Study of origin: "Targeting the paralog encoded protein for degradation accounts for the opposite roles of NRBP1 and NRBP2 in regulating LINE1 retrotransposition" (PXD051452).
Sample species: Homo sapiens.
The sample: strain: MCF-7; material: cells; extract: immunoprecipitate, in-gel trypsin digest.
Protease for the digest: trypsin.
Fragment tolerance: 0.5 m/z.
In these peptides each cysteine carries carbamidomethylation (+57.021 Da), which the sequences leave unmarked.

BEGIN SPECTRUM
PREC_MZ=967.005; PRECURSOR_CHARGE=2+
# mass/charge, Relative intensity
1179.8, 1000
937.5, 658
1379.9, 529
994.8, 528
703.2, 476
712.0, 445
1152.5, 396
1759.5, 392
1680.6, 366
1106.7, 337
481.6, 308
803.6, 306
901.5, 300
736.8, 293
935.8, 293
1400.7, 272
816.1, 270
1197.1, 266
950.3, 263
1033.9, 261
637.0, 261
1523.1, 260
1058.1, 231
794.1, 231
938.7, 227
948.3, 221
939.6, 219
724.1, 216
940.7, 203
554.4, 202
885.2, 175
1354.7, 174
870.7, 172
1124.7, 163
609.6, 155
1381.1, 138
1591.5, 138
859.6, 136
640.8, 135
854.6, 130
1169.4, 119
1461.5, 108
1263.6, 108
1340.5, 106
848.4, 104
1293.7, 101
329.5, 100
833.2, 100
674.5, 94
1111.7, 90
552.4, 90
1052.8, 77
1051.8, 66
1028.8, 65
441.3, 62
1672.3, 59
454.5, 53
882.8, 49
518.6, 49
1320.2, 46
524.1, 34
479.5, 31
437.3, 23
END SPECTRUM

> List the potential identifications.
IDLLVSLQNQGNNLTGSF (99%)

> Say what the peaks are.
b4-H2O (437.3), b5 (554.4), b7-H2O (736.8), b8 (882.8), y9 (937.5), y10 (1051.8), b10-H2O (1106.7), b10 (1124.7), y11 (1179.8), y13 (1379.9), y13 M+1 (1381.1), b14 (1523.1)

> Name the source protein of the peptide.
Nuclear factor of activated T-cells 5 (NFAT5, O94916), residues 1514 to 1531.

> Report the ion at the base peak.
Ion: y11. m/z: 1179.8. Corresponds to the last 11 residues (QNQGNNLTGSF), charge 1+.